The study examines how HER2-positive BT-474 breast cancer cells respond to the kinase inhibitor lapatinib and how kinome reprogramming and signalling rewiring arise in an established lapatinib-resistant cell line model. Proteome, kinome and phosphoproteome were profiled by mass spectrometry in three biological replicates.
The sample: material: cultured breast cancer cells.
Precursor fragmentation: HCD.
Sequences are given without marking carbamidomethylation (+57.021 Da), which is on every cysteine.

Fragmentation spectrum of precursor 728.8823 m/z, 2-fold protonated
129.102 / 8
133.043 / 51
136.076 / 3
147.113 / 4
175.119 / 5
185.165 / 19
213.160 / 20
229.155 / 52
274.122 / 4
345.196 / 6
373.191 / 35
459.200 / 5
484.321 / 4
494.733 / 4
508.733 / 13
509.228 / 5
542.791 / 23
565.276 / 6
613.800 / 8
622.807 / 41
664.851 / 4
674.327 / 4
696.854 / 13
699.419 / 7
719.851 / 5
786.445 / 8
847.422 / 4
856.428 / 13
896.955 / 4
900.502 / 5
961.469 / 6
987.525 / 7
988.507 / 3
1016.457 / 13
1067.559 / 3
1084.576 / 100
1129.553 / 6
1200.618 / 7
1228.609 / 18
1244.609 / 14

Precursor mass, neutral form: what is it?
1455.750 Da. Working: subtract the proton mass 1.00728 from the m/z, then multiply by 2.

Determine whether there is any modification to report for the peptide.
No, there is none to report.

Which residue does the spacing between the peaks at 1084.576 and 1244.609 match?
The gap is 160.033, which matches cysteine (C) with carbamidomethylation, residue mass 160.031.

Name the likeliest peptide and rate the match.
VLCPSNSSQRVPL
Reliability: 99%
Next best: none

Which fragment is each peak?
133.043 immonium C(cam); 185.165 a2; 213.160 b2; 229.155 y2; 274.122 int LC; 345.196 a3; 373.191 b3; 484.321 y4; 542.791 y10^2; 565.276 b10^2; 613.800 y11-H2O^2; 622.807 y11^2; 699.419 y6; 786.445 y7; 987.525 y9; 1067.559 y10-NH3; 1084.576 y10; 1129.553 b10; 1200.618 a11; 1228.609 b11; 1244.609 y11

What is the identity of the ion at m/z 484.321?
That's y4 at m/z 484.321, in other words the last 4 residues (RVPL), charge 1+.

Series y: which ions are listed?
y2, y4, y6, y7, y9, y10 and y11.